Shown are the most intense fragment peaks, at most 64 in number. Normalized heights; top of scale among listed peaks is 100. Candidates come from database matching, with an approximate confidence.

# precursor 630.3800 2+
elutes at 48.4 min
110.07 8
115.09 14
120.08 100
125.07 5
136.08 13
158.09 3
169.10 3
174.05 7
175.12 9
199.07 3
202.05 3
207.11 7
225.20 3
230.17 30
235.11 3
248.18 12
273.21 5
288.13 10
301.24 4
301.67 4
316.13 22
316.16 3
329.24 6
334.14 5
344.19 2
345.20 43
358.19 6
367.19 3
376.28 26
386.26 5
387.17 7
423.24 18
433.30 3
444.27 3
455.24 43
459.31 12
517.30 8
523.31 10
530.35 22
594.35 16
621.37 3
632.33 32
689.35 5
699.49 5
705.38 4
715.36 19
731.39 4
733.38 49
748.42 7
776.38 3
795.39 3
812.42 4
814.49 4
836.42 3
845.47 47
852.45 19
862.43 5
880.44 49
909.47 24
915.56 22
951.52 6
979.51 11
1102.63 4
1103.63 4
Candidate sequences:
- [TMT6plex]-DVLSGLLSAR (0.90)
Formula: C52[13C]4H99N14[15N]O17
Monoisotopic mass: 1258.7448 Da
Mass error: +0.5 ppm
Matched intensity: 14%
Bonds covered: 4 of 9
Taxon: Oceanidesulfovibrio marinus
Neutral mass: 1258.745 Da
Stretches of unproven order: L3-L6, L7-A9
Fragment assignments:
175.12 → y1 +R
915.56 → y9
345.20 → b1 +[TMT6plex]-D
444.27 → b2 +V
814.49 → b6
158.09 → y1-17
316.16 → y3-17
621.37 → precursor-18^2+
230.17 → whole tag

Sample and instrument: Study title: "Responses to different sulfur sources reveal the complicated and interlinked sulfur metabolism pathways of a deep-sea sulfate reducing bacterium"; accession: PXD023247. The biological source of the sample is Oceanidesulfovibrio marinus. Sample conditions: run type: fraction series; strain: CS1; material: cells. Digestion: trypsin. For these measurements the instrument was Q Exactive Plus and fragmentation was done by HCD.